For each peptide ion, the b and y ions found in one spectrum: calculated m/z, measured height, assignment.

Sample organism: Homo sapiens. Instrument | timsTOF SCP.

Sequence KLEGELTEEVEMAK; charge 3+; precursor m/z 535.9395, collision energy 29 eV
428.250 <100> "b4"
478.233 <51> "y4"
557.293 <83> "b5"
577.301 <53> "y5"
670.377 <59> "b6"
706.344 <31> "y6"
771.425 <73> "b7"
835.387 <85> "y7"
900.467 <48> "b8"
936.434 <40> "y8"

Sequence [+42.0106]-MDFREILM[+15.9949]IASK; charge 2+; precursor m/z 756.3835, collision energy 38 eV
234.145 <57> "y2"
305.182 <76> "y3"
418.266 <96> "y4"
565.301 <13> "y5"
592.255 <92> "b4"
721.297 <49> "b5"
834.381 <100> "b6"
920.512 <83> "y8"
947.466 <56> "b7"
1207.585 <9> "b9"

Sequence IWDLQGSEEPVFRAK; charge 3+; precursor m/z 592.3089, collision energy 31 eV
300.171 <42> "b2"
359.224 <47> "y6^2"
415.198 <34> "b3"
521.319 <50> "y4"
528.282 <37> "b4"
531.783 <100> "y9^2"
560.293 <92> "y10^2"
620.388 <34> "y5"
624.323 <62> "y11^2"
656.340 <48> "b5"
680.865 <70> "y12^2"
717.441 <36> "y6"
738.378 <68> "y13^2"
800.394 <51> "b7"
831.418 <69> "y14^2"
846.483 <33> "y7"
975.526 <34> "y8"
1062.558 <29> "y9"
1119.579 <27> "y10"

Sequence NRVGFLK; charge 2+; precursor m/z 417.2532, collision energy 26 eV
260.197 <27> "y2"
271.151 <25> "b2"
370.220 <35> "b3"
407.265 <32> "y3"
427.241 <40> "b4"
464.287 <45> "y4"
563.355 <28> "y5"
574.310 <100> "b5"
687.394 <34> "b6"

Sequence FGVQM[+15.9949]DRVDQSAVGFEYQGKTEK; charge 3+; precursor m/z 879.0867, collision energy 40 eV
276.155 <52> "y2"
377.203 <68> "y3"
640.290 <75> "b11^2"
675.809 <100> "b12^2"
678.843 <71> "y12^2"
690.378 <75> "y6"
725.343 <77> "b13^2"
891.909 <78> "b16^2"
949.456 <45> "b8"
1186.574 <49> "y10"

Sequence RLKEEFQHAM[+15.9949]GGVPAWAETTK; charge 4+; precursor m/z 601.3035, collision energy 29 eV
248.160 <82> "y2"
398.287 <100> "b3"
452.232 <92> "y8^2"
478.251 <28> "y4"
549.288 <59> "y5"
735.367 <47> "y6"
736.354 <20> "y14^2"
750.375 <78> "b13^2"
798.901 <63> "b14^2"
806.404 <29> "y7"
834.420 <57> "b15^2"
903.457 <44> "y8"

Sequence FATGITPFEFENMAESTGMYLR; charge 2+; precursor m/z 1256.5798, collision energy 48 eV
490.266 <100> "b5"
582.307 <7> "y4"
591.314 <52> "b6"
827.408 <86> "y7"
835.435 <91> "b8"
956.451 <29> "y8"

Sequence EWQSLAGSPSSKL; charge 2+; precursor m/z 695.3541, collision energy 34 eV
316.129 <83> "b2"
444.188 <72> "b3"
531.314 <67> "y5"
618.346 <89> "y6"
675.367 <94> "y7"
715.341 <54> "b6"
746.404 <47> "y8"
859.394 <39> "b8"
859.488 <100> "y9"
946.520 <47> "y10"

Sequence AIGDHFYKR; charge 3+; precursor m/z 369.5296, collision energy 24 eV
303.214 <39> "y2"
375.706 <50> "y5^2"
433.219 <61> "y6^2"
461.730 <100> "y7^2"
466.277 <40> "y3"
613.346 <65> "y4"
750.405 <24> "y5"
865.432 <26> "y6"
922.453 <40> "y7"

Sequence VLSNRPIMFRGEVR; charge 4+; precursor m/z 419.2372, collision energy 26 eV
274.187 <60> "y2"
308.680 <66> "y5^2"
403.230 <58> "y3"
447.734 <90> "y7^2"
460.251 <47> "y4"
552.803 <100> "y9^2"
616.353 <51> "y5"
636.356 <53> "b11^2"
687.875 <67> "y11^2"
700.877 <69> "b12^2"
731.391 <84> "y12^2"

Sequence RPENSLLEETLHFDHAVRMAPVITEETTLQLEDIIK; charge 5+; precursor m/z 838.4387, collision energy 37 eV
488.308 <94> "y4"
584.279 <100> "b5"
617.350 <29> "y5"
697.363 <33> "b6"
730.435 <52> "y6"
783.899 <85> "b13^2"
810.447 <41> "b7"
858.493 <53> "y7"
971.577 <55> "y8"
1173.672 <44> "y10"

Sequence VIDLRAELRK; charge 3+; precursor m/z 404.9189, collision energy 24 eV
303.214 <13> "y2"
328.187 <27> "b3"
416.298 <17> "y3"
443.285 <34> "y7^2"
500.799 <100> "y8^2"
545.341 <21> "y4"
557.341 <36> "y9^2"

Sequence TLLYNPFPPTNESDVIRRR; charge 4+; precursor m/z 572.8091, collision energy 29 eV
491.286 <54> "b4"
605.329 <98> "b5"
702.382 <89> "b6"
720.389 <87> "y12^2"
793.924 <85> "y13^2"
899.471 <100> "y15^2"